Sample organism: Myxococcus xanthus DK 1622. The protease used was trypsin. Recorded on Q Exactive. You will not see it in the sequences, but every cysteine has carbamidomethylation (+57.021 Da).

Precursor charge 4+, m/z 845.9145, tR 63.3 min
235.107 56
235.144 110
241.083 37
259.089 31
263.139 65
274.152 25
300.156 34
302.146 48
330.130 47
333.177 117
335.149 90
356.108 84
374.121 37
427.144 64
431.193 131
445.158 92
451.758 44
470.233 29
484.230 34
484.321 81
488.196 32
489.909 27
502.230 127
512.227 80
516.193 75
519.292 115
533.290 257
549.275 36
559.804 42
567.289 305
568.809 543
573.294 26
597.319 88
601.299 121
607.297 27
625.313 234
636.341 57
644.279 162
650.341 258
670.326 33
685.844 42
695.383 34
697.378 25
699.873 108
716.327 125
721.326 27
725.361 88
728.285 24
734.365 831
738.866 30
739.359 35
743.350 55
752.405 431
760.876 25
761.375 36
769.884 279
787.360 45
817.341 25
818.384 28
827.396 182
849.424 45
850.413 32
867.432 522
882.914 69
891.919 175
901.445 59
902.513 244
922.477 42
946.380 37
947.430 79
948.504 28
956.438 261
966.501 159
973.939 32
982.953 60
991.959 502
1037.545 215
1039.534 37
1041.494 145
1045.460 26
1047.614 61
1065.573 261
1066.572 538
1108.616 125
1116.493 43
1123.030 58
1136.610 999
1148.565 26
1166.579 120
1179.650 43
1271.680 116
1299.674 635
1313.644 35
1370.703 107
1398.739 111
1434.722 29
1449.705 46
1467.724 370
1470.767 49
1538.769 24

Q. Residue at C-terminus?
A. K = lysine.

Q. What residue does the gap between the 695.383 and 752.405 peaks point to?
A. The peaks are 57.022 apart, matching glycine (G) with residue mass 57.021.

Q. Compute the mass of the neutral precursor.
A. The m/z less the proton mass (1.00728), all multiplied by 4, is 3379.629 Da.

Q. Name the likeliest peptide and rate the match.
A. TLLRPTYGYAYVAEEDAPGFEAVN[Deamidated]GKPHGEK
Confidence: 0.99

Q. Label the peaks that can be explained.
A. y3 (333.18); y4 (470.23); y5 (567.29); y6 (695.38); y7 (752.41); y8 (867.43); y9 (966.50); y10 (1037.55); y11 (1166.58); y12 (1313.64); y13++ (685.84); y14 (1467.72); y14++ (734.37); y14+++ (489.91); y15 (1538.77); y15++ (769.88); y16++ (827.40); y17++ (891.92); y18++ (956.44); y19++ (991.96); y20++ (1041.49); y21++ (1123.03); b4 (484.32); b8 (902.51); b8++ (451.76); b9 (1065.57); b9++ (533.29); b10 (1136.61); b10++ (568.81); b11 (1299.67); b11++ (650.34); b12 (1398.74); b12++ (699.87); y5-H2O (549.28); y8-H2O (849.42); y8-NH3 (850.41); y11-H2O (1148.57); y14-H2O (1449.71); y14-H2O++ (725.36); y15-H2O++ (760.88); y15-NH3++ (761.38); y17-H2O++ (882.91); y18-H2O++ (947.43); y19-H2O++ (982.95); b10-H2O++ (559.80); a10 (1108.62); a11 (1271.68); YA internal (235.11); YV-CO internal (235.14); YV internal (263.14); VAE internal (300.16); AEE internal (330.13); EED-H2O internal (356.11); EED internal (374.12); PGFE internal (431.19); AEED internal (445.16); PGFEA internal (502.23); PGFEAV internal (601.30)

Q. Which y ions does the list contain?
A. y3, y4, y5, y6, y7, y8, y9, y10, y11, y12, y13, y14, y15, y16, y17, y18, y19, y20 and y21.

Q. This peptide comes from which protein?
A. ATP-dependent helicase, DEAD/DEAH-box family (dedA, Q1D015), residues 674 to 704.

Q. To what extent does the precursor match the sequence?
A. Error -2.1 ppm vs. calculated m/z 845.9163.

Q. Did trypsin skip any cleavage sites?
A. None present.